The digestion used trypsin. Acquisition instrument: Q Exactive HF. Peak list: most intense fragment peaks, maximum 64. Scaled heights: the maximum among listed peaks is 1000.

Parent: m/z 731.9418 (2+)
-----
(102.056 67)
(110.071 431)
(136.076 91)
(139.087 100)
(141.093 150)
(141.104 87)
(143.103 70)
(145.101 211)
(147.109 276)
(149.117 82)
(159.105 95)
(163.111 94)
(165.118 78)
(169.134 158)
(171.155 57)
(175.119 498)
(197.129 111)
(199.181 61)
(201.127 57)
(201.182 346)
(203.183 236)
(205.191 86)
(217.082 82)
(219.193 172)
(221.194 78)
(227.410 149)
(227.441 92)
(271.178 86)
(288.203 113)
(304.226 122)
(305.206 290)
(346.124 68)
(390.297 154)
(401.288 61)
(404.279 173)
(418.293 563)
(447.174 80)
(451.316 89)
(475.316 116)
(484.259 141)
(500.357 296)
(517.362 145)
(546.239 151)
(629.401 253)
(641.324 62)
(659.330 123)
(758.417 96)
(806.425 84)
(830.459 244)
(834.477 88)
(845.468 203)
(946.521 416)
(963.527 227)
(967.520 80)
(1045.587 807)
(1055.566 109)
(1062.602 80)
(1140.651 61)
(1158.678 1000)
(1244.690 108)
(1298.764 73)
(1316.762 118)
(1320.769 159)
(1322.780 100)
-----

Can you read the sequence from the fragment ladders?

The precursor at m/z 731.9418, charge 2+, has a neutral mass of 1461.869 Da.

y ions: C-terminus first, starting mass water plus a proton (19.018):
y1 175.119: +156.101 = R
y2 288.203: +113.084 = L/I
y3 401.288: +113.085 = L/I
y4 500.357: +99.069 = V
y5 629.401: +129.044 = E
y7 845.468: +216.067 = a gap consistent with D + T, or E + S
y8 946.521: +101.053 = T
y9 1045.587: +99.066 = V
Last y -> MH+ (whole peptide): 417.29 = L/I with the terminal +304.21

b series from the N-terminal end, starting value H+ (1.007):
b1 418.293: +417.286 = L/I with the terminal +304.21
b2 517.362: +99.069 = V
b 834.477: +317.115 = a gap consistent with M + W
b 963.527: +129.050 = E
b 1062.602: +99.075 = V
Going from the last b ion to the whole peptide (MH+ minus water): 382.26 = a gap of unknown composition

These steps get as far as [iTRAQ8plex]-LVT(216.067 Da)EVLLR, leaving the gaps open. Each L may be isoleucine.

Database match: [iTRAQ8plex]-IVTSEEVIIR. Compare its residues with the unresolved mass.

216.067 = SE (calculated 216.075)
Calculated mass 1461.871 Da; observed 1461.869 Da.

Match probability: 0.99
Labelled peaks: y9 at 1045.59 | b1 at 418.29 | y1 at 175.12 | y8 at 946.52 | y4 at 500.36 | y5 at 629.40 | b6 at 963.53 | y7 at 845.47 | a1 at 390.30 | b2 at 517.36 | y2 at 288.20 | b5 at 834.48 | y2-NH3 at 271.18 | TSEE internal at 447.17 | b7 at 1062.60 | SEE internal at 346.12 | immonium E at 102.06 | y3 at 401.29